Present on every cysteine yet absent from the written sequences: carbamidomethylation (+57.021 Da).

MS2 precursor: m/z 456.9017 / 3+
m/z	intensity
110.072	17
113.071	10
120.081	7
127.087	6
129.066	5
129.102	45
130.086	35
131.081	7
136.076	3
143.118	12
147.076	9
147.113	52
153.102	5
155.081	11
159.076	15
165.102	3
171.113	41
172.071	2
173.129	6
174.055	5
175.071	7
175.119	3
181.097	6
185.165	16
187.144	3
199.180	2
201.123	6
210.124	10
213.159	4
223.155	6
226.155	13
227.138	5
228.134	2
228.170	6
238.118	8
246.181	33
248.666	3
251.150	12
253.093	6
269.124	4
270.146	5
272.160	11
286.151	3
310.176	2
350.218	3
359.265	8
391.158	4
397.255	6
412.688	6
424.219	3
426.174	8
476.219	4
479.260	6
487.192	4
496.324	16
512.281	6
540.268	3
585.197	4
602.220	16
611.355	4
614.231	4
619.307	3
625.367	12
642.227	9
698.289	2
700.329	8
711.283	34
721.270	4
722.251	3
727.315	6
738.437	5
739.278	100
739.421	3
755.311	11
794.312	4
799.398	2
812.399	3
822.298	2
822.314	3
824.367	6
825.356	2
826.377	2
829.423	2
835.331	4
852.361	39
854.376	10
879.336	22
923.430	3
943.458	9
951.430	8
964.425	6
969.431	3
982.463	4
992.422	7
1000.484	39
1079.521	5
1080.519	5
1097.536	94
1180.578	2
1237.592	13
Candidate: LGTPGNW[+31.9898]DHIVK
Probability correct: 0.90
Modifications: dioxidation on W7; Mass error: -0.1 ppm; Intensity explained: 55%; Cleavages seen: 10 of 11; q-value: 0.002; From protein: Aspartate aminotransferase (LOC118263189, A0A9R0EFN9); Position in protein: 338-349; Neutral mass: 1367.683 Da
Marked peaks: 147.113 y1 | 246.181 y2 | 359.265 y3 | 496.324 y4 | 248.666 y4^2+ | 611.355 y5 | 829.423 y6 | 943.458 y7 | 1000.484 y8 | 1097.536 y9 | 171.113 b2 | 272.160 b3 | 129.102 y1-H2O | 130.086 y1-NH3 | 228.170 y2-H2O | 812.399 y6-NH3 | 1079.521 y9-H2O | 1080.519 y9-NH3 | 1180.578 y10-H2O | 1237.592 y11-H2O | 619.307 y11-H2O^2+ | 153.102 b2-H2O | 992.422 b9-H2O | 143.118 a2 | 269.124 internal PGN | 350.218 internal HIV | 487.192 internal PGNW[+31.9898] | 602.220 internal PGNW[+31.9898]D | 739.278 internal PGNW[+31.9898]DH | 110.072 imm H

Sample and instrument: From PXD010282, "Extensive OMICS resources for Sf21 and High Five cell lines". Species in the dataset: Spodoptera frugiperda and Trichoplusia ni. Conditions of this sample: strain: Sf21; material: cells; extract: tryptic peptides, high pH reversed-phase prefractionated; method: MaxQuant Andromeda peak list, HCD FTMS. enzyme=trypsin. Processing: isotope clusters collapsed and converted to charge 1; other peaks left as measured.